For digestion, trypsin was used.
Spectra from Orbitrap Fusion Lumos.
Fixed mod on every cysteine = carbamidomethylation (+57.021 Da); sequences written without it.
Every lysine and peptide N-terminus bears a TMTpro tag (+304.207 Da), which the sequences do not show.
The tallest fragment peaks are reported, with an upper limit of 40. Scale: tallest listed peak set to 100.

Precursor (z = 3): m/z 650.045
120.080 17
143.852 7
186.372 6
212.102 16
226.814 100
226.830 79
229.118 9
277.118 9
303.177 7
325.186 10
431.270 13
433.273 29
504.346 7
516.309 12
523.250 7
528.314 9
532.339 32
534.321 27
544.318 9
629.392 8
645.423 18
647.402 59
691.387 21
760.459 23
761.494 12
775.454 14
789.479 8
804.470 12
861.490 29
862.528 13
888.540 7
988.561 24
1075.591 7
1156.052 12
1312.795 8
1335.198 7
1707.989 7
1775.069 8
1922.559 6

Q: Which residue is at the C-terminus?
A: R, arginine.

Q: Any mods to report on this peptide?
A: Nope.

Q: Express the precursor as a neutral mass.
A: Applying (m/z − 1.00728) × 3 yields 1947.113 Da.

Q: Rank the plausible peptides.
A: QVIDLDVGLFQLAGR, 99%

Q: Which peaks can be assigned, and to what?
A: {"120.080": "Imm-F", "303.177": "y3", "433.273": "b1", "504.346": "a2", "532.339": "b2", "544.318": "y5", "645.423": "b3", "691.387": "y6", "804.470": "y7", "861.490": "y8", "988.561": "b6", "1075.591": "y10"}

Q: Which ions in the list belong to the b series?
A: b1, b2, b3 and b6.

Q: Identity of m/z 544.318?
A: You are looking at y5 at m/z 544.318, which corresponds to the last 5 residues (QLAGR), charge 1+.